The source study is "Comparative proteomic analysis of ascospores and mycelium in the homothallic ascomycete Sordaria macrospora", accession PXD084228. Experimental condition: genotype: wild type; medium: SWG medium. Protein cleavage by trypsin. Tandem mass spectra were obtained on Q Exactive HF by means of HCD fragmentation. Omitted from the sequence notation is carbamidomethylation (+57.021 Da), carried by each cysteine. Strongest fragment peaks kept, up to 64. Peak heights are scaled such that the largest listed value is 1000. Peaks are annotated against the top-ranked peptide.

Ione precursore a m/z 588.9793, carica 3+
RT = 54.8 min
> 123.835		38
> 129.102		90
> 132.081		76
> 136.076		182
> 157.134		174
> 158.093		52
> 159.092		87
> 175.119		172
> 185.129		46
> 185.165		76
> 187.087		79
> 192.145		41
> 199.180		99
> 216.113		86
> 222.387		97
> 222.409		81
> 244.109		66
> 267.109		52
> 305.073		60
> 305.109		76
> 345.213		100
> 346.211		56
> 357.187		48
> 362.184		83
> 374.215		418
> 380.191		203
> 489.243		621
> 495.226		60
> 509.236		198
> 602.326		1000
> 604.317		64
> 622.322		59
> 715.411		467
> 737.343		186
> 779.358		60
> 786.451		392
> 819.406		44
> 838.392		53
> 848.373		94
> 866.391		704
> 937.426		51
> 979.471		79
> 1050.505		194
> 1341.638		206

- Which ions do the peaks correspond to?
  175.119 y1+ +R; 374.215 y3+ +QA; 489.243 y4+ +D; 602.326 y5+ +L; 715.411 y6+ +I; 786.451 y7+ +A; 380.191 b3+ +ELH; 509.236 b4+ +E; 622.322 b5+ +L; 737.343 b6+ +D; 866.391 b7+ +E; 979.471 b8+ +I; 1050.505 b9+ +A; 158.093 y1-NH3+; 357.187 y3-NH3+; 362.184 b3-H2O+; 604.317 b5-H2O+; 848.373 b7-H2O+; 838.392 a7+; 157.134 internal IA-CO; 185.129 internal IA; 267.109 internal HE

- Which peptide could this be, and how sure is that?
  ELHELDEIAILDQAR
Certainty: very strong

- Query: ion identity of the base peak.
  The peak at m/z 602.326 comes from y5+, that is, the last 5 residues (LDQAR), charge 1+.